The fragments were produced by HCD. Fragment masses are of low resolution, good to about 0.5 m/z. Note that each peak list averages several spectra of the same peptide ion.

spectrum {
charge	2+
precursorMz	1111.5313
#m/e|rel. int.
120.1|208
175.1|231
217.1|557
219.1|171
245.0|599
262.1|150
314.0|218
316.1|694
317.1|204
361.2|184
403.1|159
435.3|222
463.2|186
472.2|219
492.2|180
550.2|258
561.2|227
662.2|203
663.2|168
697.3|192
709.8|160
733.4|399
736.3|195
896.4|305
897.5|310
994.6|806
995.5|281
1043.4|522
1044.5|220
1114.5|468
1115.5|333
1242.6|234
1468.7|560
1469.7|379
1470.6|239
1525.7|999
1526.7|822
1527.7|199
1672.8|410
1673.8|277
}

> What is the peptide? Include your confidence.
FSPFAFGPEQAFYATAESVR
Match confidence: very high

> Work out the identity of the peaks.
175.1 [y1]; 217.1 [b2-H2O]; 314.0 [b3-H2O]; 361.2 [y3]; 472.2 [y4-H2O]; 550.2 [b5]; 561.2 [y5]; 662.2 [y6]; 697.3 [b6]; 733.4 [y7]; 736.3 [b7-H2O]; 896.4 [y8]; 994.6 [y18++]; 1043.4 [y9]; 1044.5 [y9 isotope]; 1114.5 [y10]; 1115.5 [y10 isotope]; 1242.6 [y11]; 1468.7 [y13]; 1469.7 [y13 isotope]; 1525.7 [y14]; 1526.7 [y14 isotope]; 1672.8 [y15]; 1673.8 [y15 isotope]

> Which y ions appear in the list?
y1, y3, y5, y6, y7, y8, y9, y10, y11, y13, y14, y15 and y18.

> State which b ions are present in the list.
b5 and b6.

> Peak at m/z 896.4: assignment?
The ion observed at m/z 896.4 is y8. It represents the last 8 residues (YATAESVR), charge 1+.

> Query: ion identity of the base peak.
Ion y14 is the peak at m/z 1525.7: the last 14 residues (GPEQAFYATAESVR), charge 1+.